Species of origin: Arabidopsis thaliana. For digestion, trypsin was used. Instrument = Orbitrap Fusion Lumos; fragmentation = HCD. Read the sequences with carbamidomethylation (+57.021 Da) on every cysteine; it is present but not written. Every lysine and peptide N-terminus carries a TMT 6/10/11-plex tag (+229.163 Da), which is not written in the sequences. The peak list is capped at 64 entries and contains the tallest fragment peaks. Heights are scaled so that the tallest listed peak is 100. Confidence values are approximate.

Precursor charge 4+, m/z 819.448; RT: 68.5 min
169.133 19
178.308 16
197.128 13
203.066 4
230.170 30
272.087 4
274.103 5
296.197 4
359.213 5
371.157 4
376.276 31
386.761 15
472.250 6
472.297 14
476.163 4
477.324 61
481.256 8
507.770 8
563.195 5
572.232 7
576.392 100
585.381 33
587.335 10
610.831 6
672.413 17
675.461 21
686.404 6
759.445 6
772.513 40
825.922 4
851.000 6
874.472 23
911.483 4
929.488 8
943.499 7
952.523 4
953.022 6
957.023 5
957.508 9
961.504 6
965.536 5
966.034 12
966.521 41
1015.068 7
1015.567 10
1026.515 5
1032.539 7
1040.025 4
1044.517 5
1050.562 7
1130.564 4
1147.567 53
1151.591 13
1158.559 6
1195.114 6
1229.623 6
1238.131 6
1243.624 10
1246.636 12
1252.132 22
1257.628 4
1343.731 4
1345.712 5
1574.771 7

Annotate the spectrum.
376.276: y1, 477.324: y2, 576.392: y3, 675.461: y4, 772.513: y5, 386.761: y5++, 1343.731: y11, 851.000: y12++, 965.536: y14++, 1015.068: y15++, 359.213: b1, 472.297: b2, 585.381: b3, 672.413: b4, 759.445: b5, 874.472: b6, 961.504: b7, 1032.539: b8, 1147.567: b9, 1246.636: b10, 1345.712: b11, 1574.771: b13, 966.521: b14++, 1050.562: b16++, 1151.591: b18++, 1195.114: b19++, 1252.132: b20++, 957.023: y14-NH3++, 943.499: b7-H2O, 957.508: b14-H2O++, 1243.624: b20-NH3++, 169.133: int(PV-CO), 197.128: int(PV), 203.066: int(SD), 274.103: int(DSA), 296.197: int(PVV), 371.157: int(PASD), 572.232: int(PASDSN), 587.335: int(NDK), 686.404: int(VNDK), 230.170: intact tag, 966.034: y14++ 13C, 1015.567: y15++ 13C

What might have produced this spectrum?
- EIISSDSADVVNDKPASDSNPVVTK (confidence 0.99)

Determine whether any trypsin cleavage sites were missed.
Count: 0.

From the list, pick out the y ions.
y1, y2, y3, y4, y5, y11, y12, y14 and y15.